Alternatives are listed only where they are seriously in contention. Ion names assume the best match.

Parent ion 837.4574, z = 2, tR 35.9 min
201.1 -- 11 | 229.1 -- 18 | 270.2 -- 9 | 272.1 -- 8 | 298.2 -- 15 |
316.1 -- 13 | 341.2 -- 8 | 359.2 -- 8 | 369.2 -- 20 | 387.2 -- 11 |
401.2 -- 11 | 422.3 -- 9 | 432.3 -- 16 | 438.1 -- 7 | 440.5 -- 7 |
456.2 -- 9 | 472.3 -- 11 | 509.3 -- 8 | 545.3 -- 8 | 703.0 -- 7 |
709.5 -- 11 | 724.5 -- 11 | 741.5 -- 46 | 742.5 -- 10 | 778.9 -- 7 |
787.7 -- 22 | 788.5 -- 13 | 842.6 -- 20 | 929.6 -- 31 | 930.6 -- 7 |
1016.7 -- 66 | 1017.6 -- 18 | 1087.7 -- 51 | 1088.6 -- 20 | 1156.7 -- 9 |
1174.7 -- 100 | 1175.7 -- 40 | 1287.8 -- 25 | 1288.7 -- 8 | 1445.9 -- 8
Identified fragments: 432.3 [y4] | 545.3 [y5] | 741.5 [y7] | 842.6 [y8] | 422.3 [y8^2] | 929.6 [y9] | 1016.7 [y10] | 1087.7 [y11] | 1174.7 [y12] | 1287.8 [y13] | 1445.9 [y15] | 229.1 [b2] | 316.1 [b3] | 387.2 [b4] | 724.5 [y7-NH3] | 1156.7 [y12-H2O] | 778.9 [y16-H2O^2] | 298.2 [b3-H2O] | 369.2 [b4-H2O] | 201.1 [a2] | 359.2 [a4] | 472.3 [a5] | 742.5 [y7 M+1] | 930.6 [y9 M+1] | 1017.6 [y10 M+1] | 1088.6 [y11 M+1] | 1175.7 [y12 M+1] | 1288.7 [y13 M+1]
Call: VESALSASSTPVIGTVR
Reliability: very strong, 99%
Could also be: none
Modified residues: none; Formula: C71H124N20O26; Share of listed intensity explained: 84%; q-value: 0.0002; Protein's organism: Ruminiclostridium cellulolyticum; Observed mass: 1672.900 Da; Stretches of unproven order: V1-E2, P11-V12, G14-R17

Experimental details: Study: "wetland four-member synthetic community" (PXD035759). The sample: organism: Ruminiclostridium cellulolyticum + Desulfovibrio vulgaris + Methanospirillum hungatei + Methanosaeta concilii; strain: H10 + Hildenborough + JF-1 + GP6; material: cells (quad-culture cell pellet); medium: modified VM medium with 10 g/L cellulose. Proteolysis: trypsin. Fragmentation by HCD; spectra measured on LTQ Orbitrap Elite. Fragment tolerance: 0.5 m/z.